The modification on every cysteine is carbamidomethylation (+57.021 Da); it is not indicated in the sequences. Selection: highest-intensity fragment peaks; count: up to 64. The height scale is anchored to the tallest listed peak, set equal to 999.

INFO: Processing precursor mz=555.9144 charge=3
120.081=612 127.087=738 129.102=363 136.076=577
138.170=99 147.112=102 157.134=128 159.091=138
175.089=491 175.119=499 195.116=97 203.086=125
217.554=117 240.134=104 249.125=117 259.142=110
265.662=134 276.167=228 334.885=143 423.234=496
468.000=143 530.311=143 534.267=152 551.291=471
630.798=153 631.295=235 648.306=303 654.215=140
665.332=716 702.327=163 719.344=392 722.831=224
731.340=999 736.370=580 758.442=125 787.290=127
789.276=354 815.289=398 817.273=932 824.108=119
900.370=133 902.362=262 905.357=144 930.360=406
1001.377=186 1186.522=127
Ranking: {"AMNSPEYIANQFTR, carrying an aluminium ion in place of three protons (+23.958 Da) at an undetermined site": 0.90}
Source protein: Processing protease (BATR1942_06235, A0ABM5LWW2) | Residues: 370-383
Identified fragments:
817.273  b7
665.332  y5
120.081  imm. F
736.370  y6
136.076  imm. Y
175.119  y1
423.234  y3
175.089  a2
551.291  y4
930.360  b8
719.344  y6-17
789.276  a7
648.306  y5-17
902.362  a8
276.167  y2
534.267  y4-17
654.215  b6
203.086  b2
249.125  FT internal
259.142  y2-17

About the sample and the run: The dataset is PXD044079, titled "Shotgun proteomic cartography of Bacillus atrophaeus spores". organism=Bacillus atrophaeus ATCC 9372. The sample: strain: ATCC 9372; material: spores; extract: SDS-PAGE single band, trypsin digest. Enzymatic digestion was performed using trypsin. The spectra were recorded on Q Exactive HF.